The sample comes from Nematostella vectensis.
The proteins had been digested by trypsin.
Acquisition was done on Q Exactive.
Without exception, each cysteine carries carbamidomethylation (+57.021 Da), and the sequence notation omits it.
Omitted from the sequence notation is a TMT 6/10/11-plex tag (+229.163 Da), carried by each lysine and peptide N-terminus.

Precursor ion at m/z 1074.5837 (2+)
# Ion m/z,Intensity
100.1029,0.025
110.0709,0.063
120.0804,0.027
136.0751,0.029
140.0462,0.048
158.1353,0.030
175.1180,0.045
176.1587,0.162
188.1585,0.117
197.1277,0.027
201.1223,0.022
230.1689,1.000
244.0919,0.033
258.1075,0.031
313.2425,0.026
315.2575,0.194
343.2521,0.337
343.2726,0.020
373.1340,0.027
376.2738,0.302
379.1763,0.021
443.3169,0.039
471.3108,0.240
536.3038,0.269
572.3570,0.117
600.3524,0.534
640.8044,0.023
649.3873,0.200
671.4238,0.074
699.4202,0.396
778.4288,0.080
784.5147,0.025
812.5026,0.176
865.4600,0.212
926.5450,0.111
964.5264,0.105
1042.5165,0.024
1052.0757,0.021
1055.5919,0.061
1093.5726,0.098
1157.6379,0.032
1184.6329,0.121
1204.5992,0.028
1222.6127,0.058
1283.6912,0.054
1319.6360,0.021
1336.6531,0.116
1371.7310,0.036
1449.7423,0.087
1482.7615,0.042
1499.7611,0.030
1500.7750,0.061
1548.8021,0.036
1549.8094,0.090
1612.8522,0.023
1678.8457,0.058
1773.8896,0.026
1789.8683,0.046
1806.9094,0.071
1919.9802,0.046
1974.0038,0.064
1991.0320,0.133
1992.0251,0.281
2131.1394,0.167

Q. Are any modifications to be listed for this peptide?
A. No.

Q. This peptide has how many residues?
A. 14 residues.

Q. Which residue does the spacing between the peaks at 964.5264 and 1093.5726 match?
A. The step is 129.0462; glutamate (E) has residue mass 129.0426 and matches it.

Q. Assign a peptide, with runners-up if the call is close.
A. LQEVINEEVSELCK
Reliability: near certain

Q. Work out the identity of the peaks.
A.
m/z 376.2738: y1
m/z 536.3038: y2
m/z 649.3873: y3
m/z 778.4288: y4
m/z 865.4600: y5
m/z 964.5264: y6
m/z 1093.5726: y7
m/z 1222.6127: y8
m/z 1336.6531: y9
m/z 1449.7423: y10
m/z 1548.8021: y11
m/z 343.2521: b1
m/z 471.3108: b2
m/z 600.3524: b3
m/z 699.4202: b4
m/z 812.5026: b5
m/z 926.5450: b6
m/z 1055.5919: b7
m/z 1184.6329: b8
m/z 1283.6912: b9
m/z 1499.7611: b11
m/z 1612.8522: b12
m/z 1204.5992: y8-18
m/z 1319.6360: y9-17
m/z 315.2575: a1
m/z 443.3169: a2
m/z 572.3570: a3
m/z 671.4238: a4
m/z 244.0919: internal NE
m/z 258.1075: internal QE
m/z 373.1340: internal NEE
m/z 230.1689: cleaved tag

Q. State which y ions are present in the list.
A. y1, y2, y3, y4, y5, y6, y7, y8, y9, y10 and y11.

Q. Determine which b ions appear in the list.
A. b1, b2, b3, b4, b5, b6, b7, b8, b9, b11 and b12.

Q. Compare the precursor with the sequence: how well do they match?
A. Taking 1074.5848 as the calculated m/z, the error equals -1.0 ppm.

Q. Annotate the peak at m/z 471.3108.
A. m/z 471.3108: b2, the first 2 residues (LQ), charge 1+.